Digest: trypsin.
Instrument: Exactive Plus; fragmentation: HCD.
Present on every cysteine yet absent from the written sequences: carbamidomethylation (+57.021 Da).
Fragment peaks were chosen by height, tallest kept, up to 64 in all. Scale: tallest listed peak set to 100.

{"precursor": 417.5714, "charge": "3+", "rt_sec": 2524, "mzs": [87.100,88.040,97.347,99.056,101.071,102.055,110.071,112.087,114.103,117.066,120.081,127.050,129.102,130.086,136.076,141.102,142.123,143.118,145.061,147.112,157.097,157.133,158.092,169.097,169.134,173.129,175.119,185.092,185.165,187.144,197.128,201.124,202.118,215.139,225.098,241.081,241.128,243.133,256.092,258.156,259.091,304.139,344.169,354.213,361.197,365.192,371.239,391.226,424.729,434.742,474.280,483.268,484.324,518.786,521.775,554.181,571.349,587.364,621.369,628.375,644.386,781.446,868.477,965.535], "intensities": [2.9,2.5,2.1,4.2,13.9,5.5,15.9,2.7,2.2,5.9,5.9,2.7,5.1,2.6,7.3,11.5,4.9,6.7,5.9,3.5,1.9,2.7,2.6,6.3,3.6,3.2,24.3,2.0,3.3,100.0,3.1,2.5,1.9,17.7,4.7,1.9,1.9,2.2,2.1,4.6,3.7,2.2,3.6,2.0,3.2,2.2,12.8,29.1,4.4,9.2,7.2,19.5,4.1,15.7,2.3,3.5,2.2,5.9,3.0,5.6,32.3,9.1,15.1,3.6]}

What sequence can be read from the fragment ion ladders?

The precursor is at m/z 417.5714, its charge is 3+, and its neutral mass is 1249.692 Da.

Start at 19.018 (water plus a proton) and follow the y series from the C-terminus:
y1 175.119: +156.101 = R
y2 361.197: +186.078 = W
y3 474.280: +113.083 = L/I
y4 587.364: +113.084 = L/I
y5 644.386: +57.022 = G
y6 781.446: +137.060 = H
y7 868.477: +87.031 = S
y8 965.535: +97.058 = P
The last y ion falls 285.16 short of MH+, which corresponds to a gap (could be V + W, in either order)

Sequence with mass gaps: <gap 285.16>PSHGLLWR. L is written for L/I.

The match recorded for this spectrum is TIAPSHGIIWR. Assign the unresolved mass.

TIA weighs 285.169, for the gap of 285.16.
Whole peptide: calculated 1249.693 Da, measured 1249.692.

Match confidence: confident
Assignments:
y1	175.12
y2	361.20
y3	474.28
y4	587.36
y5	644.39
y6	781.45
y6++	391.23
y7	868.48
y7++	434.74
y8	965.54
y8++	483.27
y9++	518.79
b2	215.14
y1-NH3	158.09
y2-NH3	344.17
b2-H2O	197.13
a2	187.14
int(AP-CO)	141.10
int(PS-CO)	157.10
int(AP)	169.10
int(PS)	185.09
int(SH)	225.10
Imm-H	110.07
Imm-R-NH3	112.09